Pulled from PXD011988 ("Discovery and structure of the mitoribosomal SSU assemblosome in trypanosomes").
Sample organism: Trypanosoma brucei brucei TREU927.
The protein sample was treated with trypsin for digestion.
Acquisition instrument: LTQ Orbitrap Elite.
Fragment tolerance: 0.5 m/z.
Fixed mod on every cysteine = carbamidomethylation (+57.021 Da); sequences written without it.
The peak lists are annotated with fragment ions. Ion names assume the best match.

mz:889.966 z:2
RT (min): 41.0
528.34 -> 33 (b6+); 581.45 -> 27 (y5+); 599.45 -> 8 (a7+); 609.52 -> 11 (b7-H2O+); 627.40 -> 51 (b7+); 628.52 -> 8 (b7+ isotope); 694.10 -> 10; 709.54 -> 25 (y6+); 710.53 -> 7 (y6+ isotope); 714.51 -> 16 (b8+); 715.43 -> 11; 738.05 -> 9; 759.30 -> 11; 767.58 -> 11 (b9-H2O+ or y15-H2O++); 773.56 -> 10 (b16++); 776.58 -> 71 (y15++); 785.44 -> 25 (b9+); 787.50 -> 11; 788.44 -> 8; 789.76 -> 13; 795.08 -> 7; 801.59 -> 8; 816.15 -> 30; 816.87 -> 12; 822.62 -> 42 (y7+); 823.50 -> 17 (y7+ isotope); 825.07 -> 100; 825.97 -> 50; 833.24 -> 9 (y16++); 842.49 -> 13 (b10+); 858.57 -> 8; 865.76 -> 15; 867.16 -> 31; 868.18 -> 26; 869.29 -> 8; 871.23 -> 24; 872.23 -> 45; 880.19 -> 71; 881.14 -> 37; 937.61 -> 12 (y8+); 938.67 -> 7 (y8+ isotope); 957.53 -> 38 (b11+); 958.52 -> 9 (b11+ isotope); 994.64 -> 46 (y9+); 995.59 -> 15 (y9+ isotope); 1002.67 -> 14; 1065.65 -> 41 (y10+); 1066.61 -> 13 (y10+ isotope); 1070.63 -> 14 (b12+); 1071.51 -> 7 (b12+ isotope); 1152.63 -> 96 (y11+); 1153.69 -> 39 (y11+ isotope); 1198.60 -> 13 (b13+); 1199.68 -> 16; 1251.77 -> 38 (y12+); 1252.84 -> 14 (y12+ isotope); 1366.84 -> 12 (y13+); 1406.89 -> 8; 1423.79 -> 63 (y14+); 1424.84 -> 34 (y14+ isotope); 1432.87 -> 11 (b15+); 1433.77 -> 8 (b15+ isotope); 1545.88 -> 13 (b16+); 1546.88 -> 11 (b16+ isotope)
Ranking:
1. GGLKGDVSAGDIQSFISK [99%]
Calculated mass: 1777.9210 Da; Matched intensity: 62%; Cleavages seen: 14 of 17; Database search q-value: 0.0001; Protein's organism: Trypanosoma brucei